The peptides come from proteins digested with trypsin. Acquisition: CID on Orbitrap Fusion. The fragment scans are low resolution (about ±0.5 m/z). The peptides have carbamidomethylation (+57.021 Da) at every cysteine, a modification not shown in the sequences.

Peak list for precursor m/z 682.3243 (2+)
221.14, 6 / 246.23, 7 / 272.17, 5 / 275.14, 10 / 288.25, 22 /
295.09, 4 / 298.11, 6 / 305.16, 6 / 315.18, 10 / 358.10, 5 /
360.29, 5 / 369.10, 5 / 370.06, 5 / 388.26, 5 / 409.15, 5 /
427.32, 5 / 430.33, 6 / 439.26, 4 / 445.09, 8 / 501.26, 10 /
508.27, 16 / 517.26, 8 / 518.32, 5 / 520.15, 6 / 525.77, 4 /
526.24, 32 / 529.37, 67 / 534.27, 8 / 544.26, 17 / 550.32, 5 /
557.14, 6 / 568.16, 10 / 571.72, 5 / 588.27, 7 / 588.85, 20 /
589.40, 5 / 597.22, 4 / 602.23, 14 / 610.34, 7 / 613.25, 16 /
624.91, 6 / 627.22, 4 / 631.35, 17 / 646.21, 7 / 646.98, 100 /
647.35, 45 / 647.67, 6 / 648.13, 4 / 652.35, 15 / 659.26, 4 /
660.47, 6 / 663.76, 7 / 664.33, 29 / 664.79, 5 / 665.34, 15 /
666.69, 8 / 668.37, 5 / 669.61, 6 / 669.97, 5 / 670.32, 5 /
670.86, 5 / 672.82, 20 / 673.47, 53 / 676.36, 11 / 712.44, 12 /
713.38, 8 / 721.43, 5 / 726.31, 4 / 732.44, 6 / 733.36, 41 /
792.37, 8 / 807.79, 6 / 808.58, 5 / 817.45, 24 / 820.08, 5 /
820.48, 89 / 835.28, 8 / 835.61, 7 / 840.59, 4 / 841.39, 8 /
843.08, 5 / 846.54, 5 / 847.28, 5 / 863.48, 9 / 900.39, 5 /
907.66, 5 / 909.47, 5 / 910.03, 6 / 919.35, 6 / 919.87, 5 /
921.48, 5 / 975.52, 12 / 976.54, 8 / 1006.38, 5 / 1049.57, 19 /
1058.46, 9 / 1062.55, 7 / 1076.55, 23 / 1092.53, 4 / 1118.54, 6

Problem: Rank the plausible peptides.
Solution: EVESVSGFPGEAR 0.99

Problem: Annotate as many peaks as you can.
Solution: 246.23 (y2), 529.37 (y5), 676.36 (y6), 733.36 (y7), 820.48 (y8), 445.09 (b4), 544.26 (b5), 631.35 (b6), 526.24 (b5-18), 613.25 (b6-18), 670.32 (b7-18), 817.45 (b8-18), 673.47 (precursor-18(2+))

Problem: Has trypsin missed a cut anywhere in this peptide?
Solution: No site was missed.

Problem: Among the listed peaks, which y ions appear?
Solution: y2, y5, y6, y7 and y8.

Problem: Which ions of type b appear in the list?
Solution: b4, b5 and b6.

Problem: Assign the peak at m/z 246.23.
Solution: The peak at m/z 246.23 comes from y2, that is, the last 2 residues (AR), charge 1+.